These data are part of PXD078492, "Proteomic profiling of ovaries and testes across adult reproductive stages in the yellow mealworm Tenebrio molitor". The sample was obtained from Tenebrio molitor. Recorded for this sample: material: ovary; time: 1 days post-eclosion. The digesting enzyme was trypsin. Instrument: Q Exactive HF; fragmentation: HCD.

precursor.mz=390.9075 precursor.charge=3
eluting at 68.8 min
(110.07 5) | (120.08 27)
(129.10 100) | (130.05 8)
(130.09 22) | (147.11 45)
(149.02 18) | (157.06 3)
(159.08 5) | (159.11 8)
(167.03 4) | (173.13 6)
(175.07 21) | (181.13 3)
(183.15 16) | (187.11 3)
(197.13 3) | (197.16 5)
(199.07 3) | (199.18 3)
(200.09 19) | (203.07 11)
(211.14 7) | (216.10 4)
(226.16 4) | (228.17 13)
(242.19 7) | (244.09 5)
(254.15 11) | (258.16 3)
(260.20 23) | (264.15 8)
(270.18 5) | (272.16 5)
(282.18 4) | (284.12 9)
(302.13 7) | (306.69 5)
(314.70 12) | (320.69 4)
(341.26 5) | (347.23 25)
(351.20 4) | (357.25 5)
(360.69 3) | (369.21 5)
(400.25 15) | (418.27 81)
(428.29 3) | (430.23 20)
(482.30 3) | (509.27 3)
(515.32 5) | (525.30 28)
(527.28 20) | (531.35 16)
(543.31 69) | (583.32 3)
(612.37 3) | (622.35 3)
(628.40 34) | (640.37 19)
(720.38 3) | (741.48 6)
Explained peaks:
ion	m/z
y1	147.11
y2	260.20
y3	347.23
y4	418.27
y5	531.35
y6	628.40
y6++	314.70
y7	741.48
b2	203.07
b3	302.13
b4	430.23
b5	543.31
b5++	272.16
b6	640.37
b6++	320.69
y1-H2O	129.10
y1-NH3	130.09
y2-H2O	242.19
y4-H2O	400.25
b3-H2O	284.12
b5-H2O	525.30
b6-H2O	622.35
a2	175.07
a5	515.32
a6	612.37
internal AS	159.08
internal SV-CO	159.11
internal IP-CO	183.15
internal SV	187.11
internal IP	211.14
internal VK	228.17
internal PIA	282.18
internal VKI	341.26
internal PIAS	369.21
internal SVKI	428.29
internal PIASL	482.30
Sequence: DSVKIPIASLK (99%)
Mods: none
Molecular formula: C53H95N13O16
Calculated monoisotopic mass: 1169.7020 Da
Error: -1.1 ppm
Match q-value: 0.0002
Precursor neutral mass: 1169.701 Da